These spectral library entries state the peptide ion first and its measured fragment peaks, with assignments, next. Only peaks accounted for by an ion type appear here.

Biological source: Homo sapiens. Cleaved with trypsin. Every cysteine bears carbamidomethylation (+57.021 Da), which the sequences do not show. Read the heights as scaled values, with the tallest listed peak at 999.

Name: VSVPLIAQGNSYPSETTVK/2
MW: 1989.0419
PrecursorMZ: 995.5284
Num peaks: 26
147.113 71 y1
183.149 277 internal-PL-CO
187.107 55 b2
211.144 519 internal-PL
268.165 118 b3-H2O
310.212 53 internal-VPL
324.228 323 internal-PLI
347.227 54 y3
423.297 79 internal-VPLI
448.275 90 y4
478.304 67 b5-H2O
523.324 85 internal-PLIAQ
591.388 72 b6-H2O
761.404 824 y7
924.467 204 y8
1011.500 191 y9
1125.542 186 y10
1182.562 728 y11
1293.599 271 y12-NH3
1310.621 394 y12
1364.635 89 y13-NH3
1381.658 999 y13
1494.743 380 y14
1607.827 72 y15
1686.857 105 y16-H2O
1704.878 679 y16
Posterior probability: 0.99

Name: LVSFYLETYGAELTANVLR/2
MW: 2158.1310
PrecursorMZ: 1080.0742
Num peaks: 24
175.119 140 y1
185.165 142 a2
213.160 132 b2
235.108 70 internal-SF
277.155 85 internal-YL
282.181 92 b3-H2O
300.192 90 b3
398.170 193 internal-SFY
429.248 71 b4-H2O
511.255 147 internal-SFYL
572.356 67 y5
592.312 110 b5-H2O
673.402 133 y6
786.487 160 y7
915.529 208 y8
986.565 210 y9
1043.585 999 y10
1116.573 749 b9
1206.646 627 y11
1307.695 807 y12
1418.729 143 y13-H2O
1436.737 868 y13
1549.821 629 y14
1712.893 194 y15
Posterior probability: 0.99

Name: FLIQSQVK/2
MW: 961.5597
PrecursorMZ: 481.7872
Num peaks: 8
147.113 599 y1
233.165 925 a2
261.160 304 b2
461.272 480 y4
572.303 257 b5-NH3
589.330 382 b5
702.415 999 y6
815.505 231 y7
Posterior probability: 0.99